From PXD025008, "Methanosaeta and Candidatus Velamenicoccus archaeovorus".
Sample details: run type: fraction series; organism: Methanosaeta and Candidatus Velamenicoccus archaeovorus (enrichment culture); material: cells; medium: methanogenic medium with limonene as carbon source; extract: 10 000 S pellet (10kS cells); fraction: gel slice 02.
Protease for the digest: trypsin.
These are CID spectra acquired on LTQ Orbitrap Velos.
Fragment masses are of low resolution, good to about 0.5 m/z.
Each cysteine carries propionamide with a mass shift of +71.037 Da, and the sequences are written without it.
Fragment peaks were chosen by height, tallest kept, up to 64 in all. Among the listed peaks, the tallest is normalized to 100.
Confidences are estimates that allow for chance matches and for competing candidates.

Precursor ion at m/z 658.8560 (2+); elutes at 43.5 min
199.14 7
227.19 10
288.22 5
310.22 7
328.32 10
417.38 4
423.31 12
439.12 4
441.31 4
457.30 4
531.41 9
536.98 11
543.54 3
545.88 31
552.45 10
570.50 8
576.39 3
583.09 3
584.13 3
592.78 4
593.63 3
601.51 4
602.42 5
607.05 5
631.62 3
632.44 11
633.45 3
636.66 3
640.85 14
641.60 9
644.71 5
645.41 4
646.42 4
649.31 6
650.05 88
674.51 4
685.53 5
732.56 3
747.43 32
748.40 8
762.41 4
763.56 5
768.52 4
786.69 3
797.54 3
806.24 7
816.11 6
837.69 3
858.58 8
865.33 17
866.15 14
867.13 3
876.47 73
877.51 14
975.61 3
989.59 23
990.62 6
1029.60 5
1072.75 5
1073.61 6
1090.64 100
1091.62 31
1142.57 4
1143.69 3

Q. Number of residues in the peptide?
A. Length: 11 residues.

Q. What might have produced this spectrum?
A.
#1 IITIEDTNELR (0.99)

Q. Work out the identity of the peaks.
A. 227.19 [b2], 288.22 [y2], 310.22 [b3-18], 328.32 [b3], 417.38 [y3], 423.31 [b4-18], 441.31 [b4], 531.41 [y4], 536.98 [y9-18^2+], 545.88 [y9^2+], 552.45 [b5-18], 570.50 [b5], 602.42 [y10^2+], 632.44 [y5], 633.45 [y5 isotope], 650.05 [parent-18^2+], 685.53 [b6], 747.43 [y6], 748.40 [y6 isotope], 768.52 [b7-18], 858.58 [y7-18], 876.47 [y7], 877.51 [y7 isotope], 989.59 [y8], 990.62 [y8 isotope], 1029.60 [b9], 1073.61 [y9-17], 1090.64 [y9], 1091.62 [y9 isotope], 1142.57 [b10], 1143.69 [b10 isotope]